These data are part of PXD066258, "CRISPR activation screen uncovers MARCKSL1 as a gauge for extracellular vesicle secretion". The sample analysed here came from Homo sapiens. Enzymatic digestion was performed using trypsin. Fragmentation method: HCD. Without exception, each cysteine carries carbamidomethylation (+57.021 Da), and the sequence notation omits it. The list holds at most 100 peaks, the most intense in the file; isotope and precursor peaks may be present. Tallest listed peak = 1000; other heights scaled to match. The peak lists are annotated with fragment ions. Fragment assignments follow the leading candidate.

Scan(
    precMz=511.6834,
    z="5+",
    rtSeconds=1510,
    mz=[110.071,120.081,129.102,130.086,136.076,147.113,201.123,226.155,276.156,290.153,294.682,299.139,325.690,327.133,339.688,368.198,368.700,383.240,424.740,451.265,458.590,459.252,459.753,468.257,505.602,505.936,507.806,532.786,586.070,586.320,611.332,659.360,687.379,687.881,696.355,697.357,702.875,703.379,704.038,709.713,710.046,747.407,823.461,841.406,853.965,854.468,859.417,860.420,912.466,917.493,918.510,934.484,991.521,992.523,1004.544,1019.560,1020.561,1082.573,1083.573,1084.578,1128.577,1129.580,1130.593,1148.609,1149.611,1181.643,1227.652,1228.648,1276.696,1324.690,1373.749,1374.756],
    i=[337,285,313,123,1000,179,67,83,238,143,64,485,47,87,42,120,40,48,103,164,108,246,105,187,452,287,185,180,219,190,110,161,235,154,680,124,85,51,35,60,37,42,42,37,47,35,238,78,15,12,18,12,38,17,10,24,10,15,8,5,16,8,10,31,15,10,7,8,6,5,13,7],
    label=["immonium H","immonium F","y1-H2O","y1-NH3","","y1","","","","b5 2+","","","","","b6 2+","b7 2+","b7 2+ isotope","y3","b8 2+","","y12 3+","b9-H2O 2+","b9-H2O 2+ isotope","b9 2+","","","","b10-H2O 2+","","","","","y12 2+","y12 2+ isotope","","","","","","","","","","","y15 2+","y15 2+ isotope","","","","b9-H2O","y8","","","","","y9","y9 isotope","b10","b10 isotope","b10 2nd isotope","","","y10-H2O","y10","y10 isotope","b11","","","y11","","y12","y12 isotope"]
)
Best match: LRN[Deamidated]GHVGISFVPKETGEHLVHVK, 95%
Modified residues: deamidation on N3
Molecular formula: C115H184N34O32
Monoisotopic mass: 2553.3816 Da
Precursor error: -0.4 ppm
Bonds covered: 13 of 22
Precursor neutral mass: 2553.381 Da
Residues whose order the peaks leave open: L1-H5, G16-V20, H21-V22